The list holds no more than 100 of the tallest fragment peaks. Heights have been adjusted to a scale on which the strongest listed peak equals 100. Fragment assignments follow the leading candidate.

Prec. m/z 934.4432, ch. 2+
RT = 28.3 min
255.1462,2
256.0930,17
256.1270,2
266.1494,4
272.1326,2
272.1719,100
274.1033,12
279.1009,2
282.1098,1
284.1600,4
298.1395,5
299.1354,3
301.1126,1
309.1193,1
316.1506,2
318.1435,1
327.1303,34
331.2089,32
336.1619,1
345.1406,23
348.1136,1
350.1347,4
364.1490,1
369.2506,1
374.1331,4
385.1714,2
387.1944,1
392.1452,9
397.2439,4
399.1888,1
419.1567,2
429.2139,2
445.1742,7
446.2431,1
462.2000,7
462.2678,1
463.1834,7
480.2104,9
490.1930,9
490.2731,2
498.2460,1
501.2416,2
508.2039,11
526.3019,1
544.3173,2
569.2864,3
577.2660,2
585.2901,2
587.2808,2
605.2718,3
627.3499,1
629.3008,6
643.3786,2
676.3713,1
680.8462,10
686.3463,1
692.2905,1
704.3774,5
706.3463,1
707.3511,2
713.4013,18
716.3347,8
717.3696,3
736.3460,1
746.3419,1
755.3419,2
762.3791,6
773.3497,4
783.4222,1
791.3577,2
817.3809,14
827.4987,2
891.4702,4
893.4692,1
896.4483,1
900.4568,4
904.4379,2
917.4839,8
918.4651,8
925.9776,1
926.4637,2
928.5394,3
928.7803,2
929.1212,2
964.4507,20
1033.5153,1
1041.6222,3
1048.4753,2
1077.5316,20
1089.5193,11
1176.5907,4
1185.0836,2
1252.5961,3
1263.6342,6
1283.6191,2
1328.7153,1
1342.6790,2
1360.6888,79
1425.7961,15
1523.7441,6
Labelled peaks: y2 +PR = 272.1719; y3 +D = 387.1944; y4 +N = 501.2416; y6 +GA = 629.3008; y7 +S = 716.3347; y8 +T = 817.3809; y9 +F = 964.4507; y10 +L = 1077.5316; y11 +V = 1176.5907; y12 +S = 1263.6342; y13 +P = 1360.6888; y13(2+) = 680.8462; y14 +Y = 1523.7441; y14(2+) = 762.3791; b3 +DGT = 274.1033; b4 +A = 345.1406; b5 +Y = 508.2039; b7 +PS = 692.2905; b8 +V = 791.3577; b9 +L = 904.4379; y2-NH3 = 255.1462; y13-H2O = 1342.6790; b3-H2O = 256.0930; b4-H2O = 327.1303; b5-H2O = 490.1930; b8-H2O = 773.3497; a5 = 480.2104; int. PSV-H2O = 266.1494; int. PSV = 284.1600; int. AND = 301.1126; int. PSVL = 397.2439; int. PSVLF = 544.3173
Assignment: DGTAYPSVLFTSGANDPR
Est. probability: 99%
Modified residues: none
Formula: C81H122N22O29
Monoisotopic mass: 1866.8748 Da
Precursor error: -1.6 ppm
Bond coverage: 13 of 17
Protein's organism: Myxococcus xanthus
Neutral mass: 1866.872 Da
Order not fixed by the main ion series: D1-T3, G13-A14, P17-R18

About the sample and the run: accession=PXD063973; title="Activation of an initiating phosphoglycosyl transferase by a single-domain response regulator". Source organism: Myxococcus xanthus DK 1622. Sample conditions: strain: DK1622 background; material: cells. The protease used was trypsin. The measurements used Orbitrap Exploris 480 as the mass spectrometer and HCD for fragmentation.